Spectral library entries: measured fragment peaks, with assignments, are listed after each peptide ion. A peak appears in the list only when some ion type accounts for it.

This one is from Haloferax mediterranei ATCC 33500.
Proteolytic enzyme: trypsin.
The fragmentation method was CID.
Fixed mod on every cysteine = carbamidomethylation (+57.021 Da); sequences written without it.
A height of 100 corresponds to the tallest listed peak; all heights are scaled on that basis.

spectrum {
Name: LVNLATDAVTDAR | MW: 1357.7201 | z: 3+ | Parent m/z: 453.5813
#m/z, intensité (%), attribution
72.081, 96, imm(V)
74.060, 15, imm(T)
86.095, 41, imm(L/I)
88.039, 19, imm(D)
175.117, 22, y1
185.164, 49, a2
213.160, 30, b2
222.612, 9, y4-H2O²⁺
228.142, 17, y2-H2O
231.617, 10, y4²⁺
246.154, 48, y2
327.200, 15, b3
361.182, 11, y3
440.281, 18, b4
462.230, 100, y4
561.298, 24, y5
564.782, 21, y11-H2O²⁺
565.275, 11, y11-NH3²⁺
727.397, 11, b7
798.429, 12, b8
}
Match probability: 99%